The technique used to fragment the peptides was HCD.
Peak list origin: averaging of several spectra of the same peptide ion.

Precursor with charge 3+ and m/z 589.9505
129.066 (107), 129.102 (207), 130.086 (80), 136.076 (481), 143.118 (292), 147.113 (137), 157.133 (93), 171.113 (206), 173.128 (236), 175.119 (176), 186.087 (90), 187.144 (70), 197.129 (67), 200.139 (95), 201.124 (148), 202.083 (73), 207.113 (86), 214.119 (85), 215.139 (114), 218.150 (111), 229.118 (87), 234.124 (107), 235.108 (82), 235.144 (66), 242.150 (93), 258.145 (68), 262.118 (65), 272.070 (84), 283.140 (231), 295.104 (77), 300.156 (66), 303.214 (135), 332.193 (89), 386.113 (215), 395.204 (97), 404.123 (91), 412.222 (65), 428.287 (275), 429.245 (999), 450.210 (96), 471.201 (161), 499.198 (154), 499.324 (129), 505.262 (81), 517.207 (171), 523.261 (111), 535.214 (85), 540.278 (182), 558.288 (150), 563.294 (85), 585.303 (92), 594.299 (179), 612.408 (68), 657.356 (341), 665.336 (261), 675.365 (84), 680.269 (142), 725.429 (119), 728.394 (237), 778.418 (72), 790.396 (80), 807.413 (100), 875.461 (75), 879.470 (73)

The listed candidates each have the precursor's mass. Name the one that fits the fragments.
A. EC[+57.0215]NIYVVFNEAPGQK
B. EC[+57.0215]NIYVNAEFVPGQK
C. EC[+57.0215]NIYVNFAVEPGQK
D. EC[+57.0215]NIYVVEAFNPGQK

C, i.e. EC[+57.0215]NIYVNFAVEPGQK. Count of matched b and y ions: 6 for A, 8 for B, 10 for C and 6 for D.

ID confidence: 99%
Assignments: {"429.245": "y4+", "136.076": "imm(Y)", "657.356": "y6+", "143.118": "int AV-CO", "728.394": "y7+", "283.140": "int PGQ", "386.113": "b3-H2O+", "129.102": "y1-H2O+", "171.113": "int AV", "540.278": "y5-H2O+", "517.207": "b4+", "499.198": "b4-H2O+", "558.288": "y5+", "201.124": "int VE-CO", "680.269": "b5+", "147.113": "y1+", "234.124": "int NF-CO", "404.123": "b3+", "186.087": "int GQ", "332.193": "y3+", "229.118": "int VE", "214.119": "int VN", "272.070": "b2-H2O+", "130.086": "y1-NH3+", "875.461": "y8+", "258.145": "y2-NH3+", "300.156": "int AVE", "262.118": "int NF", "412.222": "y4-NH3+"}